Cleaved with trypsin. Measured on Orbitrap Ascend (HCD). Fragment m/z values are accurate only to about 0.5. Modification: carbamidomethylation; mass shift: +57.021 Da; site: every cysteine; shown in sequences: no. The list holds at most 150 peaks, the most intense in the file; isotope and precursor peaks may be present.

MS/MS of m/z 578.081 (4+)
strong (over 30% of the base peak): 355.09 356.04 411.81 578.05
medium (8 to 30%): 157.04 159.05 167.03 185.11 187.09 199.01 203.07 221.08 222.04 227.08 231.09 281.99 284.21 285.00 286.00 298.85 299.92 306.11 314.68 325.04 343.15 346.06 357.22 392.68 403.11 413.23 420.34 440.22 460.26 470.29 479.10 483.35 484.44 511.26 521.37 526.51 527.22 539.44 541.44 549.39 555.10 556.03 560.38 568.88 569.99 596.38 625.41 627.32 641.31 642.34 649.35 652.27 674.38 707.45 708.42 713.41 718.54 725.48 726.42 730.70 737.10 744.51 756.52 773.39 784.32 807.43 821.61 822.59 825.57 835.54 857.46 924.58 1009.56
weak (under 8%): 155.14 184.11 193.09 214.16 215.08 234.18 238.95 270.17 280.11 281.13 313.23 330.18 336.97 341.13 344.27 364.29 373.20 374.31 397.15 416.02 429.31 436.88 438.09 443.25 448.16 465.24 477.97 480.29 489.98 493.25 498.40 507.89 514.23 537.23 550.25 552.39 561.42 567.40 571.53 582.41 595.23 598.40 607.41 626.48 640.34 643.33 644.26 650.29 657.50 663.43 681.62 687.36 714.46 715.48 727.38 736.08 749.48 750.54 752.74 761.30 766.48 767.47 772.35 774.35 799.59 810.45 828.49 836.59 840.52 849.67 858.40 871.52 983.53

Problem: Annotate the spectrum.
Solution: y1 = 185.11, y3 = 355.09, y4 = 483.35, y5 = 596.38, y6 = 725.48, y7²⁺ = 411.81, b5 = 539.44, b7 = 767.47, b9 = 1009.56, b14²⁺ = 744.51, b16²⁺ = 857.46, b5-H2O = 521.37, b7-H2O = 749.48, a3 = 313.23, y2 or b2 = 284.21, y13²⁺ or y6-H2O = 707.45, y4 iso1 = 484.44

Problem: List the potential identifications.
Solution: K[Label:13C(6)15N(2)]FGVVLDEIK[Label:13C(6)15N(2)]PSSAPELQAVR[Label:13C(6)15N(4)]
Certainty: 0.99